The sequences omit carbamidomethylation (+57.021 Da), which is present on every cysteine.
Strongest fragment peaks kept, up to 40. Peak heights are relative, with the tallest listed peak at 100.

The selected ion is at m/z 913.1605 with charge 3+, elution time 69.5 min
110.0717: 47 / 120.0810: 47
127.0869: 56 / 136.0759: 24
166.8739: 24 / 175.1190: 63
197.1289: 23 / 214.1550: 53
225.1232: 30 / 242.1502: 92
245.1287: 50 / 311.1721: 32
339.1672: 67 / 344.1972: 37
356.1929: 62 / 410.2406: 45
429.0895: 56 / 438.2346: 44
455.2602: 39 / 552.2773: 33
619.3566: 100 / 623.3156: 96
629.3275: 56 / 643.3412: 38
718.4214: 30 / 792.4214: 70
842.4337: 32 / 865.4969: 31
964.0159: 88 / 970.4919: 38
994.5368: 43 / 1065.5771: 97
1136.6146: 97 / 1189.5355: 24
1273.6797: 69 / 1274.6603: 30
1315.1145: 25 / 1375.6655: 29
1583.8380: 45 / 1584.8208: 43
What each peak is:
175.12 → y1
619.36 → y5
718.42 → y6
865.50 → y7
994.54 → y8
1065.58 → y9
1136.61 → y10
1273.68 → y11
1583.84 → y14
792.42 → y14++
964.02 → y17++
197.13 → int(VP)
245.13 → int(PF)
311.17 → int(VPN)
344.20 → int(PFV)
410.24 → int(VPNV)
110.07 → imm H
120.08 → imm F
Candidates:
- (carb)-KLNVNAKPFVPNVHAAEFVPSFLR 0.90
Mods: carbamylation on the N-terminus | Elemental formula: C128H197N35O32 | Theoretical neutral mass: 2736.4864 Da | Mass error: -9.8 ppm | Share of listed intensity explained: 51% | Protein: Eukaryotic peptide chain release factor GTP-binding subunit ERF3B (GSPT2, Q8IYD1) | Location: 51-74 | Species: Homo sapiens | Precursor neutral mass: 2736.460 Da

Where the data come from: Organism(s): Homo sapiens. Sample conditions: clinical group: histologically normal; time: adult; material: CD4+ T cells; extract: SDS-PAGE gel protein fractionation; method: gel fractionation, LTQ Orbitrap Velos; fraction: 32. Enzymatic digestion was performed using trypsin. For these spectra the fragmentation method was HCD.